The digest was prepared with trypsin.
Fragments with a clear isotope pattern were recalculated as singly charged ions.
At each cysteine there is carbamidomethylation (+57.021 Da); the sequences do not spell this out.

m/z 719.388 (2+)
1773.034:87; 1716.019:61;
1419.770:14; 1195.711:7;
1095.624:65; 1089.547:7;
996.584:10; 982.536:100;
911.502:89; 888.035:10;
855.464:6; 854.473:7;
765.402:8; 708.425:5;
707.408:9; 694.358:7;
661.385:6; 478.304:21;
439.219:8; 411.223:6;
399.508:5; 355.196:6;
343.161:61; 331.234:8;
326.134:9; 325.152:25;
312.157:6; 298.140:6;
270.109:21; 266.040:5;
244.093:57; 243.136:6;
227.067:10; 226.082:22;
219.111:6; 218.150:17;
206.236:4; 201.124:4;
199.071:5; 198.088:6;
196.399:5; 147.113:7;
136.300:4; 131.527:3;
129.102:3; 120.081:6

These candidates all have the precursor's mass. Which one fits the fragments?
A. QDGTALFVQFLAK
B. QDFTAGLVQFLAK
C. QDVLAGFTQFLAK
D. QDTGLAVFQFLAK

Selected: C, QDVLAGFTQFLAK. b and y ions with a match: 5 for A, 5 for B, 11 for C and 5 for D.

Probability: 99%
Matched peaks: Imm-F = 120.08, y1-H2O+ = 129.10, y1+ = 147.11, y2-NH3+ = 201.12, y2+ = 218.15, b2-H2O+ = 226.08, b2-NH3+ = 227.07, b2+ = 244.09, b3-H2O+ = 325.15, b3-NH3+ = 326.13, y3+ = 331.23, b3+ = 343.16, b4-NH3+ = 439.22, y4+ = 478.30, y6+ = 707.41, y7+ = 854.47, y8+ = 911.50, y9+ = 982.54, b10-H2O+ = 1089.55, y10+ = 1095.62